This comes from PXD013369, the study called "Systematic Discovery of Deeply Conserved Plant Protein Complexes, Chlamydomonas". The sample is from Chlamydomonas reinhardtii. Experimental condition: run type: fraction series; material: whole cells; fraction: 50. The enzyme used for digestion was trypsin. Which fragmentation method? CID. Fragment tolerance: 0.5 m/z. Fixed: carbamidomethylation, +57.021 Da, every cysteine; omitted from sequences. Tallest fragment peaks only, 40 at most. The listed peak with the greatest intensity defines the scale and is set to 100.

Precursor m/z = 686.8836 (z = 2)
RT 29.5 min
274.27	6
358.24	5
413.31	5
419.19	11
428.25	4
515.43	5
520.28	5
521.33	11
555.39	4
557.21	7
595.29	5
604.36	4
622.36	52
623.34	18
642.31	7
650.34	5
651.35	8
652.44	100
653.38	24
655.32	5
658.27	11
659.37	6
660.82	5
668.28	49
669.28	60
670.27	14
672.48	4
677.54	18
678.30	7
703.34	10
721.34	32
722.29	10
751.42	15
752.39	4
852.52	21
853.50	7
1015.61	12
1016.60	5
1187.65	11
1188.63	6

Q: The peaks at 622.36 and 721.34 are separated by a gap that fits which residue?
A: Observed difference: 98.98. Matching residue: valine (V). Residue mass: 99.07.

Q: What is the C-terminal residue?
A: Arginine [R].

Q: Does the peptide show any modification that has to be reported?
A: Nope.

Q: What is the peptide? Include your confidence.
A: GKGDYTVPPAIVR
Confidence: very strong

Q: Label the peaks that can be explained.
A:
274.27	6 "y2"
358.24	5 "b4"
413.31	5 "n/a"
419.19	11 "n/a"
428.25	4 "n/a"
515.43	5 "n/a"
520.28	5 "n/a"
521.33	11 "b5"
555.39	4 "y5"
557.21	7 "n/a"
595.29	5 "n/a"
604.36	4 "b6-H2O"
622.36	52 "b6"
623.34	18 "b6+i"
642.31	7 "n/a"
650.34	5 "n/a"
651.35	8 "n/a"
652.44	100 "y6"
653.38	24 "y6+i"
655.32	5 "n/a"
658.27	11 "y12²⁺"
659.37	6 "n/a"
660.82	5 "n/a"
668.28	49 "n/a"
669.28	60 "n/a"
670.27	14 "n/a"
672.48	4 "n/a"
677.54	18 "n/a"
678.30	7 "n/a"
703.34	10 "b7-H2O"
721.34	32 "b7"
722.29	10 "b7+i"
751.42	15 "y7"
752.39	4 "y7+i"
852.52	21 "y8"
853.50	7 "y8+i"
1015.61	12 "y9"
1016.60	5 "y9+i"
1187.65	11 "y11"
1188.63	6 "y11+i"